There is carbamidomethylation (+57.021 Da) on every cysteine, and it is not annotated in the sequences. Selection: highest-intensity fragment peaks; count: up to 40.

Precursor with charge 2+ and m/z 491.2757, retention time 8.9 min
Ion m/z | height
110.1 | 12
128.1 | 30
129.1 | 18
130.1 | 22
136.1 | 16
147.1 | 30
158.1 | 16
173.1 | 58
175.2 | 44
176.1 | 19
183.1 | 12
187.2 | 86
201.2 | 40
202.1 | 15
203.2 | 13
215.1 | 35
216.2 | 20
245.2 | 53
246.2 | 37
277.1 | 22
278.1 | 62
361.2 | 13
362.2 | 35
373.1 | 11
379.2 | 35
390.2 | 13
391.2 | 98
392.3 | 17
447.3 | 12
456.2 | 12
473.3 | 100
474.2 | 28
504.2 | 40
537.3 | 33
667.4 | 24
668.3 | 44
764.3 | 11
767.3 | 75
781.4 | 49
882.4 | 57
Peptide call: VTNYILMK
How sure: 0.99
PTMs: none | Formula: C45H76N10O12S | Precursor error: +0.4 ppm | Intensity explained: 39% | Backbone bonds with an ion: 7 of 7 | Observed mass: 980.537 Da
Assignments: [(391.2, "y3"), (278.1, "y2"), (173.1, "a2"), (882.4, "y7"), (781.4, "y6"), (504.2, "y4"), (201.2, "b2"), (147.1, "y1"), (667.4, "y5"), (130.1, "y1-NH3"), (392.3, "y3 isotope"), (136.1, "immonium Y"), (183.1, "b2-H2O"), (764.3, "y6-NH3")]

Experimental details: Proteins were digested with trypsin. The instrument in this experiment was Orbitrap Fusion Lumos. Fragment masses are of low resolution, good to about 0.5 m/z.